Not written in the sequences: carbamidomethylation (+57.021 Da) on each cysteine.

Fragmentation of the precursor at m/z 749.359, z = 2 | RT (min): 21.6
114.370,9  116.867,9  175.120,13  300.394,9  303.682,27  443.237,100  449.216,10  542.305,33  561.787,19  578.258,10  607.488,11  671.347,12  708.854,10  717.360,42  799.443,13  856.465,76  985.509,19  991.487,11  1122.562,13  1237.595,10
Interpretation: M(ox)LDHEGKEVPGNR, firm, 99%
PTMs: oxidation on M1
Elemental formula: C61H100N20O22S
Theoretical neutral mass: 1496.7042 Da
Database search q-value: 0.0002
Observed mass: 1496.703 Da
Order not shown by the fragments: M1-L2, P10-N12
Ions assigned: 175.120 = y1; 443.237 = y4; 449.216 = b4-CH4SO; 542.305 = y5; 561.787 = y10(2+); 578.258 = b5-CH4SO; 671.347 = y6; 717.360 = prec-CH4SO(2+); 799.443 = y7; 856.465 = y8; 985.509 = y9; 991.487 = b9-CH4SO; 1122.562 = y10; 1237.595 = y11

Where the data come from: Experimental condition: material: SDS-PAGE gel band of immunoprecipitate; treatment: immunoprecipitation with monoclonal antibody; extract: antibody pull-down, in-gel digest. The digesting enzyme was trypsin. Tandem mass spectra were obtained by HCD.